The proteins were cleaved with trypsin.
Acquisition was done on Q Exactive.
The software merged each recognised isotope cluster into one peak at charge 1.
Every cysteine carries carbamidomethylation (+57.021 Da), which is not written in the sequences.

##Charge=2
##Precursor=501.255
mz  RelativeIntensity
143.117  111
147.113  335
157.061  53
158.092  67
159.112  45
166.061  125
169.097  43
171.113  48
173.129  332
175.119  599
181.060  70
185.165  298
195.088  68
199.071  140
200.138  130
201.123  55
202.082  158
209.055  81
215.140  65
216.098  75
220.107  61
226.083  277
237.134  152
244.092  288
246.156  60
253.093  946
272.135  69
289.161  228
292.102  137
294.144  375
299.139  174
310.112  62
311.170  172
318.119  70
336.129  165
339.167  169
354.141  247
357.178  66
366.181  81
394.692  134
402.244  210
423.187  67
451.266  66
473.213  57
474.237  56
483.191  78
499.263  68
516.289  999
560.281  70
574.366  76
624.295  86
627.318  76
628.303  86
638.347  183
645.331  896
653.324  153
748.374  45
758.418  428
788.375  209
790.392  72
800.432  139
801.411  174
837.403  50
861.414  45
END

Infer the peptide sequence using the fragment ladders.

The precursor has m/z 501.255 and charge 2+, which gives a neutral mass of 1000.495 Da.

Reading the y ions from the C-terminus, with water plus a proton (19.018) as the start:
y1 175.119: +156.101 = R
y2 289.161: +114.042 = N
y3 402.244: +113.083 = L/I
y4 516.289: +114.045 = N
y5 645.331: +129.042 = E
y6 758.418: +113.087 = L/I
End of the y ladder to MH+: 243.08 = maybe D + Q, or E + N, or G + W; order not shown

Reading the b ions from the N-terminus, with a proton (1.007) as the start:
b2 244.092: +243.085 = maybe D + Q, or E + N, or G + W; order not shown
b3 357.178: +113.086 = L/I

Sequence with mass gaps: [243.085 Da]LENLNR. Mass does not tell L from I, so L stands for either.

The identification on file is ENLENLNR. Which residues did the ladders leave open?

Gap 243.085 -> EN (243.086)
Total: 1000.494 Da calculated, 1000.495 Da from the precursor.

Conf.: 99%
Ions assigned: 175.12 -> y1 +R; 289.16 -> y2 +N; 402.24 -> y3 +L; 516.29 -> y4 +N; 645.33 -> y5 +E; 758.42 -> y6 +L; 244.09 -> b2 +EN; 357.18 -> b3 +L; 158.09 -> y1-NH3; 272.14 -> y2-NH3; 499.26 -> y4-NH3; 627.32 -> y5-H2O; 628.30 -> y5-NH3; 226.08 -> b2-H2O; 339.17 -> b3-H2O; 216.10 -> a2